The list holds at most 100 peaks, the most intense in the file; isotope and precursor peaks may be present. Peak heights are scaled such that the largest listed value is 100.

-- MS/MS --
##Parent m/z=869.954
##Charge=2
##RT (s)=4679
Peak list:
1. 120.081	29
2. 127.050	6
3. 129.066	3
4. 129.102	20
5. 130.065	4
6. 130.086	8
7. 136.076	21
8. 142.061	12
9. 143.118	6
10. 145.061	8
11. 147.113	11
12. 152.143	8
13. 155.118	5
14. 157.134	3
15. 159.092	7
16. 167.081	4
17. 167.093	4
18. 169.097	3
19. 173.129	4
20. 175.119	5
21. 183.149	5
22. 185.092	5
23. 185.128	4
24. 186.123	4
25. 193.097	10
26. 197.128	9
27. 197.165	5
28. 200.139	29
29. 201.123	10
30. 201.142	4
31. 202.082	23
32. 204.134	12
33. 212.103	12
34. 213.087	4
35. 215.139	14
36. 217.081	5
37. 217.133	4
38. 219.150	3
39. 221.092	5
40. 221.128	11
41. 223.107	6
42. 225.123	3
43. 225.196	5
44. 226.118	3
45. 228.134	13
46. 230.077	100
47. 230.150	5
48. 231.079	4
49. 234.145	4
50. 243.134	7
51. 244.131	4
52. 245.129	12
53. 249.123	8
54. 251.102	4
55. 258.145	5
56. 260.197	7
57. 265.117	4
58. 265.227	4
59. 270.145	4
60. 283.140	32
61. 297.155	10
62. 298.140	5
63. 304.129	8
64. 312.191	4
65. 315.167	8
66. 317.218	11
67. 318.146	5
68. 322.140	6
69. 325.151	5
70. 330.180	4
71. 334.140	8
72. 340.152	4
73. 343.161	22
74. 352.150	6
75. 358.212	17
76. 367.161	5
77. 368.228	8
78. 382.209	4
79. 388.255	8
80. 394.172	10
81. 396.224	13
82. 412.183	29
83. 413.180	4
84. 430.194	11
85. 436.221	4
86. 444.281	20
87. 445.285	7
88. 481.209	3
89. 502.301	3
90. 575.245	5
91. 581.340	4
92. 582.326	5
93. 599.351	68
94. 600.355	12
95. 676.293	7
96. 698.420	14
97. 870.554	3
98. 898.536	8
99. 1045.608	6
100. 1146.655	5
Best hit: (+57.02)-DGISYTFSIVPNALGK
How sure: 70%
Precursor neutral mass: 1737.893 Da
Peak labels:
230.08  b2
599.35  y6
283.14  int PNA
120.08  immonium F
412.18  b4-H2O
202.08  a2
343.16  b3
136.08  immonium Y
129.10  y1-H2O
698.42  y7
396.22  int PNAL
212.10  int PN
204.13  y2
600.36  y6 isotope
147.11  y1
317.22  y3
430.19  b4
221.13  int TF-CO
201.12  int IS
197.13  int VP
334.14  int SYT-H2O
130.09  y1-NH3
898.54  y9
145.06  a1
249.12  int TF
388.26  y4
315.17  a3
676.29  b6-H2O
223.11  int SY-CO
352.15  int SYT
1045.61  y10
582.33  y6-NH3
325.15  b3-H2O
258.15  int GIS
575.25  b5-H2O
1146.66  y11
265.12  int YT
186.12  y2-H2O
231.08  b2 isotope
185.13  int AL
173.13  int IS-CO
251.10  int SY
382.21  int VPNA
157.13  int AL-CO
502.30  y5

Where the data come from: Sample origin: Escherichia coli. enzyme=trypsin. Recorded with HCD fragmentation (instrument: Q Exactive).